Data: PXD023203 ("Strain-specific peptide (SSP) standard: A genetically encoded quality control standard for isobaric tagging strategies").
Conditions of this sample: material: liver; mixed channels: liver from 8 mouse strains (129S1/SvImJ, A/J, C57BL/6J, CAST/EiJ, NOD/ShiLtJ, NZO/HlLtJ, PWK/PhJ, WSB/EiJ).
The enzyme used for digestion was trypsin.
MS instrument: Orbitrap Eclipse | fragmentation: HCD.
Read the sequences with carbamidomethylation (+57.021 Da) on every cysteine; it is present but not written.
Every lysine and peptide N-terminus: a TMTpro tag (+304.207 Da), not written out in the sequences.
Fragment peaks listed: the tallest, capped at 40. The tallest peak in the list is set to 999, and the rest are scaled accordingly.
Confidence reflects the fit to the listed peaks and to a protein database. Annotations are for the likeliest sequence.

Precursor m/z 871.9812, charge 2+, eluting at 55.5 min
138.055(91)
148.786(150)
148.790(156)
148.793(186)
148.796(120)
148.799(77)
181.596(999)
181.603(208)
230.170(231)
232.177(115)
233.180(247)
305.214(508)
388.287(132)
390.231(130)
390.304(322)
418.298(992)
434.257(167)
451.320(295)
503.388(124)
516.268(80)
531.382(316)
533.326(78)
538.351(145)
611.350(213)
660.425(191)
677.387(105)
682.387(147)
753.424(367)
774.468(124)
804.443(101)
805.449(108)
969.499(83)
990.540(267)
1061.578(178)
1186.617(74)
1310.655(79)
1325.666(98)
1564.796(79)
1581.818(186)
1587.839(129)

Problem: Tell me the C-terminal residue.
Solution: K = lysine.

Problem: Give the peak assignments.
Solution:
ion	m/z
y1 +K	451.320
y2 +C	611.350
y3 +A	682.387
y4 +A	753.424
y6 +TD	969.499
y9 +IEN	1325.666
b1 +L	418.298
b2 +I	531.382
b3 +E	660.425
b4 +N	774.468
b6 +TD	990.540
b7 +A	1061.578
a1	390.304
a2	503.388
cleaved tag	305.214

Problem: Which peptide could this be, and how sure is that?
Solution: LIENTDAACK - confident

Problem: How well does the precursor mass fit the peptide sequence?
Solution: Since the calculated m/z is 871.9838, the error works out to -2.9 ppm.

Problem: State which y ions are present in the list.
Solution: y1, y2, y3, y4, y6 and y9.